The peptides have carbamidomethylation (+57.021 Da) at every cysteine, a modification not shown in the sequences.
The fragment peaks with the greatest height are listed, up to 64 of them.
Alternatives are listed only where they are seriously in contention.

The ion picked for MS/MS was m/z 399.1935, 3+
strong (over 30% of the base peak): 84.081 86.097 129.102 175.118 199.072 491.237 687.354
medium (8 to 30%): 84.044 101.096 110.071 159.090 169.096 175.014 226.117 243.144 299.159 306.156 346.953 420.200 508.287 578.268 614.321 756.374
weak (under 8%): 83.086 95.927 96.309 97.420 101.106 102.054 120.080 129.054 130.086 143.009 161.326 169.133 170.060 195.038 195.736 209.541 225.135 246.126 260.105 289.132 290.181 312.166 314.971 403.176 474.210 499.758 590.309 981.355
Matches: {"VNKS[+79.9663]PVANMR": "99%"}
PTMs: phosphorylation on S4; Calculated mass: 1194.5580 Da; Mass error: +0.5 ppm; Share of listed intensity explained: 41%; Order not fixed by the main ion series: V1-S4
Marked peaks:
* 84.081 = Imm-K-NH3
* 101.106 = Imm-K
* 175.118 = y1
* 246.126 = y4^2
* 289.132 = y2-NH3
* 306.156 = y2
* 403.176 = y3-NH3
* 420.200 = y3
* 474.210 = y4-NH3
* 491.237 = y4
* 499.758 = y9-H3PO4^2
* 508.287 = b5-H3PO4
* 590.309 = y5
* 687.354 = y6
* 756.374 = y7-H3PO4

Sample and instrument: This one is from Xenopus tropicalis. The sample: material: whole embryo lysate, soluble fraction; genotype: mink1 crispant; treatment: Cas9 with mink1 sgRNA injection; time: stage 11.5. The instrument in this experiment was LTQ Orbitrap Elite.